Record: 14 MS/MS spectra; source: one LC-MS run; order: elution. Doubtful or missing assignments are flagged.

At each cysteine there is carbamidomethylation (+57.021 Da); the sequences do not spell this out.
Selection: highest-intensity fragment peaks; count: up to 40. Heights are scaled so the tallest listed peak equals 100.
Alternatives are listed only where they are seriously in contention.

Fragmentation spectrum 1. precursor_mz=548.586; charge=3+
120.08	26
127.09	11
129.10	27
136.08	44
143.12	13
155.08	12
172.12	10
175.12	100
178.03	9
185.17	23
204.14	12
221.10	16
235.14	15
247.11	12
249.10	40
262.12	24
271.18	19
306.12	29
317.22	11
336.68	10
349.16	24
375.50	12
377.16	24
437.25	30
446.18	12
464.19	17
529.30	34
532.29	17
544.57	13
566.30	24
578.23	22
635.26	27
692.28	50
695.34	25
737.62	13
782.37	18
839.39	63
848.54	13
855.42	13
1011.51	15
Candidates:
- (pyro)-QHGASGGGGLGSEEYVR - almost certain
Modifications: cyclisation to pyroglutamate on the N-terminus
Ions assigned:
175.12 → y1
839.39 → y7
692.28 → b9
136.08 → Imm-Y
249.10 → b2
437.25 → y3
306.12 → b3
635.26 → b8
695.34 → y5
349.16 → a4
377.16 → b4
566.30 → y4
578.23 → b7
782.37 → y6
464.19 → b5
221.10 → a2
446.18 → b5-18

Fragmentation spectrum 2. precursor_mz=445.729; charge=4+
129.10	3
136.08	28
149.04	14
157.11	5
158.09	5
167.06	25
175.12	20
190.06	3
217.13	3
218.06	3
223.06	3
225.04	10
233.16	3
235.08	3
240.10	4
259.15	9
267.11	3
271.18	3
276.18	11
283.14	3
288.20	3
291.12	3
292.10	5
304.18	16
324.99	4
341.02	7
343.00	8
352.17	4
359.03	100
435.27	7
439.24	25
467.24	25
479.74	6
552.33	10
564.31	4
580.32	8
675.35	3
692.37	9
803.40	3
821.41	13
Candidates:
- RFYLAGNHEQEFLR - almost certain
Modifications: none
Ions assigned:
136.08 → Imm-Y
439.24 → a3
467.24 → b3
175.12 → y1
304.18 → b2
821.41 → y6
276.18 → a2
552.33 → a4
692.37 → y5
580.32 → b4
435.27 → y3
479.74 → y7^2+
157.11 → y1-18
158.09 → y1-17
564.31 → y4
288.20 → y2
267.11 → internal HE
675.35 → y5-17
271.18 → y2-17
803.40 → b13^2+

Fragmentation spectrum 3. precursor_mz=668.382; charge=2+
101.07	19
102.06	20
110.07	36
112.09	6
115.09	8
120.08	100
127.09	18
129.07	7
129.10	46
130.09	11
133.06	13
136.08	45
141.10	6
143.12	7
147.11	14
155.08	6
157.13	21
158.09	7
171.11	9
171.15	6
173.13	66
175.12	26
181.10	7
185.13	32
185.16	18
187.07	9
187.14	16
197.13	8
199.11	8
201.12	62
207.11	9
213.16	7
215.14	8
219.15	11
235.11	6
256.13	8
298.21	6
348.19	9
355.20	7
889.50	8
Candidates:
- TVFVPTGVSLTSK - highly likely
Modifications: none
Ions assigned:
120.08 → Imm-F
173.13 → a2
201.12 → b2
129.10 → y1-18
147.11 → y1
130.09 → y1-17
348.19 → b3
256.13 → internal PTG
889.50 → y9
355.20 → internal VPTG

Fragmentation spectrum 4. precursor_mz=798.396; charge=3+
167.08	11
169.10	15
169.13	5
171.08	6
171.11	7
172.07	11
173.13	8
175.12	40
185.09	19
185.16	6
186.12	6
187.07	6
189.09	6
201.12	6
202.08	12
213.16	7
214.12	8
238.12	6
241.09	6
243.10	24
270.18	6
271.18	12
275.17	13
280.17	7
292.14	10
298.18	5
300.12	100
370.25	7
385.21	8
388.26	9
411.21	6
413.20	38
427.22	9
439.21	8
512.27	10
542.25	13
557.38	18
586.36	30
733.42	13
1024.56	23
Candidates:
- GNSTSNVPAPSIEDPGHFPTLGAK - highly likely
Modifications: none
Ions assigned:
586.36 → y6
1024.56 → y10
733.42 → y7
275.17 → y3
172.07 → b2
388.26 → y4
370.25 → y4-18
201.12 → y2-17
241.09 → b3-18

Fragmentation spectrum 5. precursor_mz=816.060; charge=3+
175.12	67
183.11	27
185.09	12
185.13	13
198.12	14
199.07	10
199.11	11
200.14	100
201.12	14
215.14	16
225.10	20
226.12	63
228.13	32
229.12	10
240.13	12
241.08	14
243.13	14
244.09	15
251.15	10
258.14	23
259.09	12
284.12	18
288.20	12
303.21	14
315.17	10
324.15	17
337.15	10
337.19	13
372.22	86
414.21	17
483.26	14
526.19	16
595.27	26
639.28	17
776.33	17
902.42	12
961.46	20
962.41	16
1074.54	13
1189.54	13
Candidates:
- NLWHLSHEGDILEDTANEPQK - highly likely
Modifications: none
Ions assigned:
200.14 → a2
372.22 → y3
228.13 → b2
595.27 → b10^2+
258.14 → y2-17
414.21 → b3
483.26 → y4-18
1189.54 → b10
902.42 → y8

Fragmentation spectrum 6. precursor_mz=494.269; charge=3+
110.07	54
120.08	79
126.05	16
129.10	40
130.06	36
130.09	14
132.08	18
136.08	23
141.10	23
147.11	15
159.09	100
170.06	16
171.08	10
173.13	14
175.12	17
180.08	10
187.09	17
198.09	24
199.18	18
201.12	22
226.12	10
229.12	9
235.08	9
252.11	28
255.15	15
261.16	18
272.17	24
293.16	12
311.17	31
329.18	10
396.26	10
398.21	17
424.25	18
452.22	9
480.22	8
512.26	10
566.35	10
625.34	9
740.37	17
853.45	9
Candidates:
- QSLIWLDLNHNK - almost certain
Modifications: none
Ions assigned:
159.09 → Imm-W
110.07 → Imm-H
129.10 → y1-18
311.17 → b3-18
252.11 → internal NH
198.09 → b2-18
201.12 → internal SL
424.25 → b4-18
261.16 → y2
740.37 → y6
398.21 → y3
147.11 → y1
173.13 → internal SL-28
130.09 → y1-17
512.26 → y4
329.18 → b3
625.34 → y5
229.12 → internal LD
853.45 → y7
480.22 → internal DLNH

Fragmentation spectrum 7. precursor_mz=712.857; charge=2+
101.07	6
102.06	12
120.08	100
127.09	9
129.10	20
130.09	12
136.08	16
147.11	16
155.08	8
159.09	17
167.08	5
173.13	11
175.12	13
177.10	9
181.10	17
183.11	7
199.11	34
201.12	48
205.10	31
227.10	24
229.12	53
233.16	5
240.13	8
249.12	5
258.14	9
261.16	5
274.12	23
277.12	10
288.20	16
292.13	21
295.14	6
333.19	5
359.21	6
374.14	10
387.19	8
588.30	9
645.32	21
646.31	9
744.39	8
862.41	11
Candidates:
- FGSLFEVGPSQEK - almost certain
Modifications: none
Ions assigned:
120.08 → Imm-F
229.12 → internal EV
201.12 → internal SL
205.10 → b2
274.12 → b3-18
292.13 → b3
645.32 → y6
129.10 → y1-18
147.11 → y1
130.09 → y1-17
102.06 → Imm-E
173.13 → internal SL-28
277.12 → internal FE
258.14 → y2-18
127.09 → internal GP-28
177.10 → a2
588.30 → y5
387.19 → y3-17
744.39 → y7
155.08 → internal GP
183.11 → internal SL-18
101.07 → Imm-Q
233.16 → internal LF-28
261.16 → internal LF
249.12 → internal FE-28

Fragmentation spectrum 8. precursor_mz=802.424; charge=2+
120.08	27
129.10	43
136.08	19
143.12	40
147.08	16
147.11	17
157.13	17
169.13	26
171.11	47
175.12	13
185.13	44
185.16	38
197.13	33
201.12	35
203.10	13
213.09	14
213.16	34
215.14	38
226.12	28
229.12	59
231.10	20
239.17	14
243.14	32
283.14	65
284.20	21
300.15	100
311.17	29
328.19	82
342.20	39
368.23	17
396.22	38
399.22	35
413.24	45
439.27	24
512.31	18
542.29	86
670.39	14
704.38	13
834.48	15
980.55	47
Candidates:
- IETELSNICNGILK - about even
- ITEELSNICNGILK - less likely
These differ by one swap of neighbours.
Ions assigned (first sequence):
129.10 → y1-18
215.14 → a2
147.11 → y1
704.38 → y6

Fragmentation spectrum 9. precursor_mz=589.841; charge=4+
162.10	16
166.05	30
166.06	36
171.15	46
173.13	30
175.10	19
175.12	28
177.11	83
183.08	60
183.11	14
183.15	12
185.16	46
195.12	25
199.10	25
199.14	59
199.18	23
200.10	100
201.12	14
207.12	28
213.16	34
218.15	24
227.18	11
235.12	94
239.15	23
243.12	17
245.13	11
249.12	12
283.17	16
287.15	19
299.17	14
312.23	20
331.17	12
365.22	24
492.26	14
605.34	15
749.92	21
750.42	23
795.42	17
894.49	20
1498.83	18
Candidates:
- AQVVIIPHPGLSHLVSTLEFAK - highly likely
Modifications: none
Ions assigned:
200.10 → b2
183.08 → b2-17
365.22 → y3
218.15 → y2
750.42 → y14^2+ iso1
749.92 → y14^2+
312.23 → internal VVI
894.49 → y8
1498.83 → y14
795.42 → y7
605.34 → internal PGLSHL
492.26 → internal PGLSH
183.11 → y3^2+
299.17 → b3
201.12 → y2-17

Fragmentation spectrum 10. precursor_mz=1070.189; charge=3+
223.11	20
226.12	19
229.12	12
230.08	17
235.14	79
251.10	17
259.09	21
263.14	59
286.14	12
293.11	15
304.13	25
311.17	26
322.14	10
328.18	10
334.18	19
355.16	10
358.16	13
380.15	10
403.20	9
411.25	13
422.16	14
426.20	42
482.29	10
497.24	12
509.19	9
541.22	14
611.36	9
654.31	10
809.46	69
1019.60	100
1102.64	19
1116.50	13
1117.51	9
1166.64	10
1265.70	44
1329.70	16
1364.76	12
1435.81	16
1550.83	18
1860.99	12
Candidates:
- VYASYEEVLDDPNVDAVYM(ox)PLPTSLHVR - highly likely
Modifications: oxidation on M19
Ions assigned:
1019.60 → y9
235.14 → a2
809.46 → y7
263.14 → b2
1265.70 → y11-64
426.20 → internal DPNV
311.17 → internal PNV
304.13 → internal YAS-18
259.09 → internal EE
223.11 → internal SY-28
1102.64 → y10-64
334.18 → b3
1550.83 → y14-64
251.10 → internal SY
1329.70 → y11
1435.81 → y13-64
293.11 → internal YE
422.16 → internal YEE
411.25 → y3
358.16 → internal EEV
286.14 → internal VDA
1860.99 → y17-64
497.24 → internal PNVDA
322.14 → internal YAS
328.18 → internal VLD
380.15 → internal SYE
1166.64 → y10
509.19 → internal SYEE
403.20 → b4-18
611.36 → y5

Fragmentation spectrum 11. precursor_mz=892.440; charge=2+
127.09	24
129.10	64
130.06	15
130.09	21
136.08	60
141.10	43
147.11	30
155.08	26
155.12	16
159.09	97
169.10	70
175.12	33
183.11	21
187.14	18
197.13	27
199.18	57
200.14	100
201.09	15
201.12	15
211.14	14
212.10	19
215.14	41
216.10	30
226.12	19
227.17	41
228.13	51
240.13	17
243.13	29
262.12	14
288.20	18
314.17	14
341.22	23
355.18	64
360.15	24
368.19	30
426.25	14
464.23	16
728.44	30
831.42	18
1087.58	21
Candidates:
- NLLTNFWGM(ox)NLTTDK - highly likely
Modifications: oxidation on M9
Ions assigned:
200.14 → a2
159.09 → Imm-W
129.10 → y1-18
228.13 → b2
147.11 → y1
341.22 → b3
130.09 → y1-17
831.42 → y8-64
464.23 → y4

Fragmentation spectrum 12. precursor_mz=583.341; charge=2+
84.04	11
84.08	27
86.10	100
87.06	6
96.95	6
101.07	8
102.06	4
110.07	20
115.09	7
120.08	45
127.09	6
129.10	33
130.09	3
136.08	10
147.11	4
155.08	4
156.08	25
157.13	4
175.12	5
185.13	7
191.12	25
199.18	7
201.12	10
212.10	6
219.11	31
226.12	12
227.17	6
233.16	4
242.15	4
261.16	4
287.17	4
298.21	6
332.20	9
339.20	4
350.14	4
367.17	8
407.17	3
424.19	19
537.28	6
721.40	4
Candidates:
- AFLLALLGPNH - almost certain
Modifications: none
Ions assigned:
86.10 → Imm-L/I
120.08 → Imm-F
219.11 → b2
156.08 → y1
191.12 → a2
110.07 → Imm-H
424.19 → y4
332.20 → b3
367.17 → y3
199.18 → internal LL-28
185.13 → internal LA
227.17 → internal LL
298.21 → internal LLA
537.28 → y5
127.09 → internal GP-28
87.06 → Imm-N
212.10 → internal PN
157.13 → internal LA-28
721.40 → y7
350.14 → y3-17
261.16 → internal FL
233.16 → internal FL-28
155.08 → internal GP
407.17 → y4-17

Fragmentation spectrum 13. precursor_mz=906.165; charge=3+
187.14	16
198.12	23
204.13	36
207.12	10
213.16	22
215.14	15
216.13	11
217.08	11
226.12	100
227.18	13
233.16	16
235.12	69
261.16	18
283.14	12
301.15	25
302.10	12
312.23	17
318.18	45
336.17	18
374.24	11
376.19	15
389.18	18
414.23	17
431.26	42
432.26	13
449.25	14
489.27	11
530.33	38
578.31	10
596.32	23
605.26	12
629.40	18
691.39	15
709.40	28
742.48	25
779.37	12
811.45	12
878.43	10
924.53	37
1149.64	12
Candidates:
- SKPHTLFLPQYTDADFILVVLNGK - highly likely
Modifications: none
Ions assigned:
318.18 → y3
431.26 → y4
530.33 → y5
924.53 → b8
204.13 → y2
709.40 → internal PHTLFL
301.15 → y3-17
742.48 → y7
198.12 → b2-18
596.32 → internal PHTLF
336.17 → internal PHT
389.18 → internal PQY
629.40 → y6
312.23 → internal LVV
414.23 → y4-17
376.19 → internal DFI
449.25 → internal PHTL
605.26 → internal PQYTD
811.45 → b7
1149.64 → b10
302.10 → internal DAD
489.27 → internal DFIL
374.24 → internal LFL
216.13 → b2

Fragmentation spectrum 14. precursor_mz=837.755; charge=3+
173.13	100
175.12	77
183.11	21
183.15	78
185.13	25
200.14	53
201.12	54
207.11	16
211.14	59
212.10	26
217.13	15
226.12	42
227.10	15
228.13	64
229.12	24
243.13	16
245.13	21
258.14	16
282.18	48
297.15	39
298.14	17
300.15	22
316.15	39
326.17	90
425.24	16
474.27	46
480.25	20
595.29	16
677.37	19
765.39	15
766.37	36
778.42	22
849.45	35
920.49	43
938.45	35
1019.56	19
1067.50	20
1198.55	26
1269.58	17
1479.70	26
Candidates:
- NLSFIEAASVPLAMETAYEGLER - highly likely
Modifications: none
Ions assigned:
175.12 → y1
228.13 → b2
200.14 → a2
282.18 → internal PLA
474.27 → y4
297.15 → b3-18
766.37 → y6
938.45 → y8
1479.70 → y13
1198.55 → y10
300.15 → internal EGL
1067.50 → y9
1269.58 → y11
298.14 → b3-17
258.14 → internal ASV
Likely interfering peptide: LAGTSSVINNLPLDVVAATFNLQR [z=3] - b2 185.13, y5 677.37, y7 849.45, y8 920.49, y9 1019.56

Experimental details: The protease used was trypsin. Fragmentation method: HCD.